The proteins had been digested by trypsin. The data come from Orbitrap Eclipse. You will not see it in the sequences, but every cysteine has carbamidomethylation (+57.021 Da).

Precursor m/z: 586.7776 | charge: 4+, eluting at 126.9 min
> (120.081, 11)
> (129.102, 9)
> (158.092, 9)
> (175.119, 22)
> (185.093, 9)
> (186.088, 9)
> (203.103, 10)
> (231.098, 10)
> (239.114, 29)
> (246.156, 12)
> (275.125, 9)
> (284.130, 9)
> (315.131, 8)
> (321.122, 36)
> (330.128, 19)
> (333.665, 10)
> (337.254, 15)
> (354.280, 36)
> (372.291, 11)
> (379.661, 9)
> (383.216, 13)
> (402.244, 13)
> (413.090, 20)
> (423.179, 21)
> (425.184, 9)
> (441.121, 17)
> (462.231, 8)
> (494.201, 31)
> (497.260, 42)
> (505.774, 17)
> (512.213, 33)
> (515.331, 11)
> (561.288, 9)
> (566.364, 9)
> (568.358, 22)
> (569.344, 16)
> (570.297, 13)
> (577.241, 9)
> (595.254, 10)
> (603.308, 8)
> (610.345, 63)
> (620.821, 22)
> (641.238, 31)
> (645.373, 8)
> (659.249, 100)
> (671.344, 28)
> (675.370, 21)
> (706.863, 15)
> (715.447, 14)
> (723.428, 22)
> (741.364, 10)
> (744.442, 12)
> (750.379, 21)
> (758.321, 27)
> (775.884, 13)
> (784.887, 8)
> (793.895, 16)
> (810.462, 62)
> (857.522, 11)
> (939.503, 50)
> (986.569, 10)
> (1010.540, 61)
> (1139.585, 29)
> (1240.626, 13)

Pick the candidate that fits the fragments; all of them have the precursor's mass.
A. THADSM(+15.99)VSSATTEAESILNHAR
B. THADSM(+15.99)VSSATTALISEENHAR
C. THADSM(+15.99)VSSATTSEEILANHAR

A: THADSM(+15.99)VSSATTEAESILNHAR. Matched b and y ions: 26 for A, 20 for B and 20 for C.

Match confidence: high
Interpreted peaks: y1-NH3 = 158.092 | y1 = 175.119 | int TT-H2O = 185.093 | int TT = 203.103 | int TE = 231.098 | b2 = 239.114 | y2 = 246.156 | b6-H2O++ = 321.122 | b6++ = 330.128 | b7++ = 379.661 | y3 = 383.216 | b8++ = 423.179 | b4 = 425.184 | b5-H2O = 494.201 | y4 = 497.260 | y9++ = 505.774 | b5 = 512.213 | y10-H2O++ = 561.288 | y10++ = 570.297 | y5 = 610.345 | y11++ = 620.821 | b6-H2O = 641.238 | b6 = 659.249 | y12++ = 671.344 | y13++ = 706.863 | y6 = 723.428 | y14++ = 750.379 | b7 = 758.321 | y15-H2O++ = 784.887 | y15++ = 793.895 | y7 = 810.462 | y8 = 939.503 | y9 = 1010.540 | y10 = 1139.585 | y11 = 1240.626